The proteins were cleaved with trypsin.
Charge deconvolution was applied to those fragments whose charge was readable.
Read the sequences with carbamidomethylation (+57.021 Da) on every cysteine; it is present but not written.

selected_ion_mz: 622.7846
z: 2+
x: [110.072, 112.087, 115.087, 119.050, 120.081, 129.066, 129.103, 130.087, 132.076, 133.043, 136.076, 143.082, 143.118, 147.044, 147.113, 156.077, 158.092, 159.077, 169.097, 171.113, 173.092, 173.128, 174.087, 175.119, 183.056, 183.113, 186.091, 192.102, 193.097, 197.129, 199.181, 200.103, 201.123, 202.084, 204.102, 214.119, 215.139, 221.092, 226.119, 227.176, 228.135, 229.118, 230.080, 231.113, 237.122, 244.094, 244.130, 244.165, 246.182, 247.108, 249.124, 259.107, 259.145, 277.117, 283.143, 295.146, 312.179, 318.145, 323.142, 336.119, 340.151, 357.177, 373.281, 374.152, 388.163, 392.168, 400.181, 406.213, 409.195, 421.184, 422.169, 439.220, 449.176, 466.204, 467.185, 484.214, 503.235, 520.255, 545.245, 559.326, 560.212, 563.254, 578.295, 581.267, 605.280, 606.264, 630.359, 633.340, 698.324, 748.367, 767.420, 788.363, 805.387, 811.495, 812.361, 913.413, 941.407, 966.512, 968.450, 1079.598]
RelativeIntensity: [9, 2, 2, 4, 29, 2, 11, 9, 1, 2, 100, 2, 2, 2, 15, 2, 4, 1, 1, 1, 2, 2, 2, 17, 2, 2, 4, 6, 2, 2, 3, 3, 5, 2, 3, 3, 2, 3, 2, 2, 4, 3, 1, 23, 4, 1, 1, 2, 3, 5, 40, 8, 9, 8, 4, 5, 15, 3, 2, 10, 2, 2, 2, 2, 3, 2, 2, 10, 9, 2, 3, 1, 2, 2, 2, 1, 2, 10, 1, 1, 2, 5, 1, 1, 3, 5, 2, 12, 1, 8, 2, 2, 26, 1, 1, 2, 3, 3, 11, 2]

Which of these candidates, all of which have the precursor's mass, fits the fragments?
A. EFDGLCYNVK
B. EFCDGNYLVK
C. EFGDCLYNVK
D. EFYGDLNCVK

D fits best.

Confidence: 99%
Explained peaks:
120.081: F immonium
129.103: y1-H2O
130.087: y1-NH3
133.043: C(cam) immonium
136.076: Y immonium
147.113: y1
193.097: YG-CO internal
201.123: DL-CO internal
221.092: YG internal
228.135: LN internal
229.118: DL internal
246.182: y2
249.124: a2
259.107: b2-H2O
277.117: b2
336.119: YGD internal
374.152: NCV internal
388.163: LNC internal
400.181: GDLN internal
406.213: y3
422.169: b3-H2O
520.255: y4
633.340: y5
748.367: y6
788.363: y7-NH3
805.387: y7
968.450: y8